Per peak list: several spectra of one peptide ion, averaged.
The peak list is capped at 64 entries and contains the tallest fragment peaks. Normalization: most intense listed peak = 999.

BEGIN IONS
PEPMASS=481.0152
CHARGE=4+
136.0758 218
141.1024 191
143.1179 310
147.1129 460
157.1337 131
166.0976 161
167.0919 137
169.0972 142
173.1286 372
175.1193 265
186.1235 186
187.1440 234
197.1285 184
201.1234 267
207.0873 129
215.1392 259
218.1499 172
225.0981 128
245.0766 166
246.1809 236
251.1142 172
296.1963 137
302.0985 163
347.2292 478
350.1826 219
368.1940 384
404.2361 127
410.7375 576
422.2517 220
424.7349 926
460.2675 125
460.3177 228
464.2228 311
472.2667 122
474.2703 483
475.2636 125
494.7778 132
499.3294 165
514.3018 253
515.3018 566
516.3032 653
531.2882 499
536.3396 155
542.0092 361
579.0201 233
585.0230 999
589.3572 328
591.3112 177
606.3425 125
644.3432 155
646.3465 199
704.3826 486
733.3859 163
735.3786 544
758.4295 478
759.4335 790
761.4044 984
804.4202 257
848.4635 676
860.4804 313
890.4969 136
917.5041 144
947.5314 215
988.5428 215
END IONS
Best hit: VKH(+57.02)PSEIVNVGDEITVK (0.65) or VK(+57.02)HPSEIVNVGDEITVK (0.25) or (+57.02)-VKHPSEIVNVGDEITVK (0.10)
These differ only in where the modification sits.
Species: Escherichia coli
Peak assignments (top candidate): y1+ 147.1129, y2+ 246.1809, internal GDE 302.0985, y3+ 347.2292, b6++ 368.1940, b3-H2O+ 404.2361, b3+ 422.2517, b7++ 424.7349, y4+ 460.3177, b8++ 474.2703, b9++ 531.2882, y5+ 589.3572, b5+ 606.3425, y6+ 704.3826, b6+ 735.3786, y7+ 761.4044, b7+ 848.4635, y8+ 860.4804, b8+ 947.5314

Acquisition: The sample was sourced from Escherichia coli. The technique used to fragment the peptides was HCD.